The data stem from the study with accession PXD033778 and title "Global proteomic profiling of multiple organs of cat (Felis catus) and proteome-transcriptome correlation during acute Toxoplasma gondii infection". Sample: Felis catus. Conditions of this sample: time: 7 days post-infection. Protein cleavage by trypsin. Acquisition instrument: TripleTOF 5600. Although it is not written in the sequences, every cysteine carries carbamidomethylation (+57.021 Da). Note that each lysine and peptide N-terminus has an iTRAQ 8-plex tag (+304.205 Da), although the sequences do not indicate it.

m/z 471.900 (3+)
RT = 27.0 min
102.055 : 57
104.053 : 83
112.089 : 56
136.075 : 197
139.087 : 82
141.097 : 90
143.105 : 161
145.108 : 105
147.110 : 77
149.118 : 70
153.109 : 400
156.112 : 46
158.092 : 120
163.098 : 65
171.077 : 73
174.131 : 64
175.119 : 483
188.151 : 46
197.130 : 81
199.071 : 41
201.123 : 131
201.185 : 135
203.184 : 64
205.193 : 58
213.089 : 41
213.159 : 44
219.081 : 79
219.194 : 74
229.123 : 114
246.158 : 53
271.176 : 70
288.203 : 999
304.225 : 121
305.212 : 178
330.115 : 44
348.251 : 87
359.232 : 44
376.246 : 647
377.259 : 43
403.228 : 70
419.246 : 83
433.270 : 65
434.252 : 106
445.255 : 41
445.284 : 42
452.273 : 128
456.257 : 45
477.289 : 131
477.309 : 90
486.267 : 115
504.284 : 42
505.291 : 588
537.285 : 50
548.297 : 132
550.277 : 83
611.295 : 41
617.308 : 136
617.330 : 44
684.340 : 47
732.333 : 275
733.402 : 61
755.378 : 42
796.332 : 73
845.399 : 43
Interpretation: AEIDMM[+15.9949]DIR (0.60); AEIDM[+15.9949]MDIR (0.40)
Too few site-determining ions to place the modification firmly.
From protein: Annexin (ANXA5, A0ABI7ZFW7) | Protein positions: 297-305
Peak assignments for the first candidate: 102.055 -> E immonium, 104.053 -> M immonium, 158.092 -> y1-NH3, 175.119 -> y1, 271.176 -> y2-NH3, 288.203 -> y2, 305.212 -> tag ion, 348.251 -> a1, 376.246 -> b1, 403.228 -> y3, 486.267 -> y4-CH4SO, 505.291 -> b2, 617.308 -> y5-CH4SO, 732.333 -> y6-CH4SO, 733.402 -> b4, 796.332 -> y6